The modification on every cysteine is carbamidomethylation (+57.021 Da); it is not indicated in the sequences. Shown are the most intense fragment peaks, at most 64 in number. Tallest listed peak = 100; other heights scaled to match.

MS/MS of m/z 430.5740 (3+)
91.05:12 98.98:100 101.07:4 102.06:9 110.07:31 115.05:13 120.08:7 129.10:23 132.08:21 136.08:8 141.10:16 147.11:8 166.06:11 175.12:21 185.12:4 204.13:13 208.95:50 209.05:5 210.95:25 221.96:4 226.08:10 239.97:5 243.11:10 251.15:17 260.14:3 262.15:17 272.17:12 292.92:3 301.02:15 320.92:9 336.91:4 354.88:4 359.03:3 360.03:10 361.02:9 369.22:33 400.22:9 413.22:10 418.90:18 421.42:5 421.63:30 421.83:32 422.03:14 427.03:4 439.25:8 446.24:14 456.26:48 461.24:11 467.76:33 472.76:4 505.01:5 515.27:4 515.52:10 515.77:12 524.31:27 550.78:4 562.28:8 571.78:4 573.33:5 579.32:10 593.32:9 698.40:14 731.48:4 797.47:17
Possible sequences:
#1 NQIHVK[GG]SPPR (secure, 99%)
Monoisotopic mass: 1288.7000 Da | Matched intensity: 31% | Protein's organism: Mus musculus | Precursor neutral mass: 1288.700 Da | Stretches of unproven order: N1-Q2
What each peak is: 175.12 (y1 +R), 272.17 (y2 +P), 369.22 (y3 +P), 185.12 (y3 2+), 456.26 (y4 +S), 698.40 (y5 +K[GG]), 797.47 (y6 +V), 467.76 (y7 2+ +H), 524.31 (y8 2+ +I), 243.11 (b2 +NQ), 461.24 (b7 2+), 579.32 (y9-H2O 2+), 226.08 (b2-NH3), 101.07 (imm. Q), 110.07 (imm. H)

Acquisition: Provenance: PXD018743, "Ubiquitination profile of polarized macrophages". The specimen is from Mus musculus. Recorded for this sample: material: macrophages; treatment: interleukin-4; extract: K-ε-GG ubiquitin remnant peptide enrichment. The enzyme used for digestion was trypsin. Mass spectrometer Q Exactive, fragmentation HCD.